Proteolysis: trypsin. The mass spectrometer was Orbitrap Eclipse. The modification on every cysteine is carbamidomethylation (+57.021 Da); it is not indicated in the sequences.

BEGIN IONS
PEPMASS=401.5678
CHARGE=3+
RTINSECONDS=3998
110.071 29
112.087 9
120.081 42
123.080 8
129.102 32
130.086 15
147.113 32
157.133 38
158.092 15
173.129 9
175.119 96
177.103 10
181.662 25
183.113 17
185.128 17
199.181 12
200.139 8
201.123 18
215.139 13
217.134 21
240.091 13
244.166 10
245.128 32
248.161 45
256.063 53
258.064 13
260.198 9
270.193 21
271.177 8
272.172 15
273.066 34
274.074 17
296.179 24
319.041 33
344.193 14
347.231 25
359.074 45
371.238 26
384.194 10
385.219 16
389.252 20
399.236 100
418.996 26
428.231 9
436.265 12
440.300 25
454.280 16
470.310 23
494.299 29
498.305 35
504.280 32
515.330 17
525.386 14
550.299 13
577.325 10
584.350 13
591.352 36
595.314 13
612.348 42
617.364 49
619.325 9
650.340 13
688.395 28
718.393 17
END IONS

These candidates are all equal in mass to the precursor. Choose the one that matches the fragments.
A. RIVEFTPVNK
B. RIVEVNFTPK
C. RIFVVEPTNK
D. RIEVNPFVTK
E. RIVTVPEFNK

Best fit: D

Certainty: high
Interpreted peaks:
147.113 → y1
248.161 → y2
347.231 → y3
494.299 → y4
591.352 → y5
296.179 → y5^2
270.193 → b2
399.236 → b3
498.305 → b4
612.348 → b5
129.102 → y1-H2O
130.086 → y1-NH3
344.193 → y6-H2O^2
371.238 → a3
470.310 → a4
584.350 → a5
112.087 → Imm-R-NH3
120.081 → Imm-F